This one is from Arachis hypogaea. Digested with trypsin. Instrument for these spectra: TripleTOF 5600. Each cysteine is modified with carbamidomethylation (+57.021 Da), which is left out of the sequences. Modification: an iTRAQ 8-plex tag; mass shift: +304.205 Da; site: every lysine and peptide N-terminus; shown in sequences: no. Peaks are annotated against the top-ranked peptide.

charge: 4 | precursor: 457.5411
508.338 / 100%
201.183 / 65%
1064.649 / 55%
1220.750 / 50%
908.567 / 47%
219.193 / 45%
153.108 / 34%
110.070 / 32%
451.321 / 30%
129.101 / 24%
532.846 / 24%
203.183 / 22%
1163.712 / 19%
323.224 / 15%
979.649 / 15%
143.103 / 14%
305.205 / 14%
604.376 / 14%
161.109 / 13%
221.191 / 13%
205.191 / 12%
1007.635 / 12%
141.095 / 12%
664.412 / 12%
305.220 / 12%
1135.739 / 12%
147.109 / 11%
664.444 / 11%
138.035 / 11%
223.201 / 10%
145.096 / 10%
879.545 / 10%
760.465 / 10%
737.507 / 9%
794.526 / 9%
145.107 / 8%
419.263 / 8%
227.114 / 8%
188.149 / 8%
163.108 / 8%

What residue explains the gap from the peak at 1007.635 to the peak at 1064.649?
Here the gap is 57.014, a match for glycine (G) with its residue mass of 57.021.

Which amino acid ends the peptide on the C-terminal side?
K (lysine).

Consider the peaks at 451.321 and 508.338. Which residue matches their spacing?
Taking the difference yields 57.017, in agreement with glycine (G), residue mass 57.021.

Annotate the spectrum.
451.321 y1 +K, 508.338 y2 +G, 664.412 y4 +GV, 737.507 b1 +K, 794.526 b2 +G, 908.567 b3 +N, 1007.635 b4 +V, 1064.649 b5 +G, 1163.712 b6 +V, 1220.750 b7 +G, 979.649 a4, 1135.739 a6

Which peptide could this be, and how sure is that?
KGNVGVGVGK (high)